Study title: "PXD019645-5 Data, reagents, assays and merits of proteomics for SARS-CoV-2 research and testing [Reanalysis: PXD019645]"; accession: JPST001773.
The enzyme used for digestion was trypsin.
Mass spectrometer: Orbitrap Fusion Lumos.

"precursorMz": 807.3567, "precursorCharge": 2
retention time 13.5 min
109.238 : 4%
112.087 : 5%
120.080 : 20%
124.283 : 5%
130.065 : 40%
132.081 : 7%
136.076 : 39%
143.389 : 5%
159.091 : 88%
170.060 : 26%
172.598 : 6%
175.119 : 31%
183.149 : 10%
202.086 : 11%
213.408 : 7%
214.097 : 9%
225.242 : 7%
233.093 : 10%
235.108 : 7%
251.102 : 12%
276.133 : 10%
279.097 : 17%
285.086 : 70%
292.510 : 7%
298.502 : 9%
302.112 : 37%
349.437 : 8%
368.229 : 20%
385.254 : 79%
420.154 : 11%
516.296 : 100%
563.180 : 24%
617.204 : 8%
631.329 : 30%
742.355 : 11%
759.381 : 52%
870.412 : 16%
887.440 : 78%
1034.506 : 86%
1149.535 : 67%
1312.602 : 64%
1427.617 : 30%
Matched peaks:
175.119: y1 +R
385.254: y3 +PL
516.296: y4 +M
631.329: y5 +D
759.381: y6 +Q
887.440: y7 +Q
1034.506: y8 +F
1149.535: y9 +D
1312.602: y10 +Y
1427.617: y11 +D
302.112: b2 +WD
368.229: y3-NH3
742.355: y6-NH3
870.412: y7-NH3
251.102: int DY-CO
276.133: int FQ
279.097: int DY
112.087: immonium R-NH3
120.080: immonium F
136.076: immonium Y
159.091: immonium W
Sequences that fit: {"WDYDFQQDMPLR": "confident"}
PTMs: none; Calculated mass: 1612.6980 Da; Precursor mass error: +0.5 ppm; Intensity explained: 75%; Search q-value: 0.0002; Neutral mass: 1612.699 Da; Order not fixed by the main ion series: P10-L11